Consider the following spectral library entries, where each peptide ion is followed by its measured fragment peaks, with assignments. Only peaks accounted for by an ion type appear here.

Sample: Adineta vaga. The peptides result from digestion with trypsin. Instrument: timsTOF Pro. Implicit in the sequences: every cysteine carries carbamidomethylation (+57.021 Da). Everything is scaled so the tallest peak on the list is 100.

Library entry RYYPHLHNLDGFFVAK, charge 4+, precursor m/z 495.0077
```
359.18;26 (b5^2)
455.25;22 (a3)
456.23;18 (b11^3)
464.28;31 (y4)
483.23;100 (b3)
541.28;47 (b8^2)
553.29;16 (y14^3)
655.33;17 (b10^2)
668.37;22 (y6)
689.35;11 (a5)
690.37;14 (y12-H2O^2)
717.34;5 (b5)
757.37;19 (b12^2)
783.40;12 (y7)
830.43;85 (b6)
```
How sure: very high

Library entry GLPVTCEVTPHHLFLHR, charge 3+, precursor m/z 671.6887
```
262.08;1 (int TC)
268.16;2 (b3)
290.08;2 (int CE)
298.18;4 (int PVT)
312.18;3 (y2)
367.23;2 (b4)
391.13;3 (int TCE)
411.74;5 (y6^2)
425.26;2 (y3)
485.26;3 (int PHHL)
490.19;6 (int VTCE)
528.80;8 (y8^2)
572.33;9 (y4)
579.32;2 (y9^2)
582.64;2 (y14^3)
587.25;7 (int PVTCE)
614.99;100 (y15^3)
628.86;3 (y10^2)
685.41;8 (y5)
686.31;2 (int PVTCEV)
693.38;5 (y11^2)
773.39;22 (y12^2)
814.91;1 (y13-H2O^2)
822.47;13 (y6)
823.92;54 (y13^2)
873.45;15 (y14^2)
913.47;4 (y15-NH3^2)
921.97;35 (y15^2)
1056.59;4 (y8)
1157.64;3 (y9)
1256.69;1 (y10)
```
How sure: very high

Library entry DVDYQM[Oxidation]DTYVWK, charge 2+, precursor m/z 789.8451
```
330.13;47 (b3)
333.19;58 (y2)
493.19;32 (b4)
543.75;37 (y8^2)
595.32;29 (y4)
621.26;17 (b5)
625.28;48 (y9^2)
682.80;17 (y10^2)
696.36;18 (y5)
811.40;84 (y6)
958.44;100 (y7)
984.36;31 (b8)
1069.46;19 (y8-NH3)
1086.49;52 (y8)
1249.56;13 (y9)
1250.57;16 (y9 M+1)
1364.57;16 (y10)
```
How sure: very high

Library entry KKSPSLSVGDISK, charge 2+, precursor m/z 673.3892
```
234.14;7 (y2)
257.20;13 (b2)
344.23;19 (b3)
347.23;22 (y3)
445.23;6 (y4-NH3)
500.28;7 (b10^2)
519.28;20 (y5)
545.29;7 (y11^2)
548.31;9 (b11-NH3^2)
556.82;9 (b11^2)
600.34;20 (b12^2)
609.34;16 (y12^2)
618.34;13 (y6)
623.39;11 (b6-H2O)
641.39;15 (b6)
664.38;46 (parent-H2O^2)
705.38;48 (y7)
818.47;29 (y8)
905.50;25 (y9)
984.53;8 (y10-H2O)
999.55;21 (b10)
1002.54;75 (y10)
1089.58;100 (y11)
1112.63;12 (b11)
1217.67;10 (y12)
```
How sure: very high

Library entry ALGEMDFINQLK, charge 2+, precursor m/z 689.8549
```
242.15;8 (b3)
300.16;9 (int LGE)
318.11;6 (int GEM)
343.20;14 (a4)
356.19;8 (int INQ)
371.20;8 (b4)
371.23;6 (y3-NH3)
376.19;5 (int DFI)
394.14;6 (int MDF)
433.14;7 (int GEMD)
485.27;5 (y4-NH3)
502.23;10 (b5)
502.30;84 (y4)
507.23;6 (int MDFI)
598.35;6 (y5-NH3)
615.38;62 (y5)
617.26;10 (b6)
645.33;8 (y11-H2O^2)
745.42;10 (y6-NH3)
762.45;66 (y6)
860.46;7 (y7-NH3)
877.48;100 (y7)
1008.52;54 (y8)
1120.53;8 (y9-NH3)
1137.56;9 (y9)
1176.59;8 (y10-H2O)
1194.58;63 (y10)
```
How sure: very high